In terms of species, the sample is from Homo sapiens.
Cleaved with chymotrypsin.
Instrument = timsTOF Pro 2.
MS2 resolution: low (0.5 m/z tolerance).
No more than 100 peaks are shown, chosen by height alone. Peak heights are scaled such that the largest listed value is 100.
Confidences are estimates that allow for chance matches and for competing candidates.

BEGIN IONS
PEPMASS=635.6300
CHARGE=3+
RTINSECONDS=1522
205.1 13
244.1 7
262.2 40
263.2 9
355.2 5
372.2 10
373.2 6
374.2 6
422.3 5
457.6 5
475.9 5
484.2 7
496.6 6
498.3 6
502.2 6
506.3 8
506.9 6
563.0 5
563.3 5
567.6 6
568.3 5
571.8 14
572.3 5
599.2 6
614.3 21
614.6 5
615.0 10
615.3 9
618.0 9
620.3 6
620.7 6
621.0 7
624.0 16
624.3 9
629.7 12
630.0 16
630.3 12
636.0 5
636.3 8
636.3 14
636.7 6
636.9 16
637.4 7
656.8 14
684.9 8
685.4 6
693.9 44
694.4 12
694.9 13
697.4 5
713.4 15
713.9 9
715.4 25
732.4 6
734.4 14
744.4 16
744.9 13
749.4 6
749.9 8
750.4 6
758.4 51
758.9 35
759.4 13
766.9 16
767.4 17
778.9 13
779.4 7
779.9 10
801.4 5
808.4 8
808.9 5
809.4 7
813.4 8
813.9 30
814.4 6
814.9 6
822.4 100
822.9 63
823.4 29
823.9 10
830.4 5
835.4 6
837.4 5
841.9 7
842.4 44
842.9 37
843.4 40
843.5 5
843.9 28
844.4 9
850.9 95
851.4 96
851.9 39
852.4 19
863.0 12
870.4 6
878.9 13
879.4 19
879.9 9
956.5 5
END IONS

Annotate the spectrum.
b15++ 822.4 | b16++ 850.9 | b14++ 758.4 | b13++ 693.9 | y2+ 262.2 | b7+ 715.4 | b6+ 614.3 | y13++ 767.4 | prec-H2O+++ 630.0 | b11++ 571.8 | y1+ 205.1 | b4+ 372.2 | y2-H2O+ 244.1 | b5-NH3+ 484.2 | y4-NH3+ 502.2 | b7-H2O+ 697.4 | b8++ 422.3 | b9+ 956.5 | b4-NH3+ 355.2

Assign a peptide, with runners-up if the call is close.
{"KAGDELTKLGEEDEQGW": "99%"}